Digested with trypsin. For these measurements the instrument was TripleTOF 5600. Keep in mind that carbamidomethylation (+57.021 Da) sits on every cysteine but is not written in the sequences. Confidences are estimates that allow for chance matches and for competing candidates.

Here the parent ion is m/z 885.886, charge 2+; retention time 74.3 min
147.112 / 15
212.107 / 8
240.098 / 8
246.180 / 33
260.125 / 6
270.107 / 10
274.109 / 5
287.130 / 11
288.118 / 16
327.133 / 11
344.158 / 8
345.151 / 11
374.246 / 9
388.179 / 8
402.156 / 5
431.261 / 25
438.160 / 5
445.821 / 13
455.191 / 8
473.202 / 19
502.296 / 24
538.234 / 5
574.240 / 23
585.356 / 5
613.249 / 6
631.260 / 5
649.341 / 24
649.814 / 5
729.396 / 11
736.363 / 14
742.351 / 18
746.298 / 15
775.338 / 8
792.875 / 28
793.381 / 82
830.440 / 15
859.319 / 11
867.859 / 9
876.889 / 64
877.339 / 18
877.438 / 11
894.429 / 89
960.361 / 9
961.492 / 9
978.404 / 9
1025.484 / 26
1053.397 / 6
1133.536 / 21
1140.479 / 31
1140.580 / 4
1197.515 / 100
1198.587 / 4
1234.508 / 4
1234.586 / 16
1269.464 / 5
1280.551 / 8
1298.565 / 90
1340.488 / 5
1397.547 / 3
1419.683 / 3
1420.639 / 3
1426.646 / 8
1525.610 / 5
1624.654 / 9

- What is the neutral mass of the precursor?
  The expression (m/z − 1.00728) × 2 evaluates to 1769.757 Da.

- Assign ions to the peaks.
  147.112 y1 +K | 246.180 y2 +V | 374.246 y3 +Q | 431.261 y4 +G | 502.296 y5 +A | 649.341 y6 +M[Oxidation] | 736.363 y7 +S | 793.381 y8 +G | 894.429 y9 +T | 1025.484 y10 +M | 1197.515 y12 +GD | 1298.565 y13 +T | 1426.646 y14 +Q | 288.118 b3 +DAT | 473.202 b5 +GQ | 574.240 b6 +T | 631.260 b7 +G | 746.298 b8 +D | 877.339 b9 +M | 1269.464 b13 | 1340.488 b14 +A | 1397.547 b15 +G | 1525.610 b16 +Q | 1624.654 b17 +V | 830.440 y9-CH4SO | 1280.551 y13-H2O | 270.107 b3-H2O | 327.133 b4-H2O | 455.191 b5-H2O | 613.249 b7-H2O | 859.319 b9-H2O | 960.361 b10-H2O | 260.125 a3 | 876.889 p-H2O²⁺ | 344.158 internal GQTG | 388.179 internal TGQT

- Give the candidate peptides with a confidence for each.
  DATGQTGDMTGSM[Oxidation]AGQVK
Certainty: very high

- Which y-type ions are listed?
  y1, y2, y3, y4, y5, y6, y7, y8, y9, y10, y12, y13 and y14.

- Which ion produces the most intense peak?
  m/z 1197.515 is identified as y12, representing the last 12 residues (GDMTGSMAGQVK), charge 1+.

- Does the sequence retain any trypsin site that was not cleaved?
  No missed cleavages.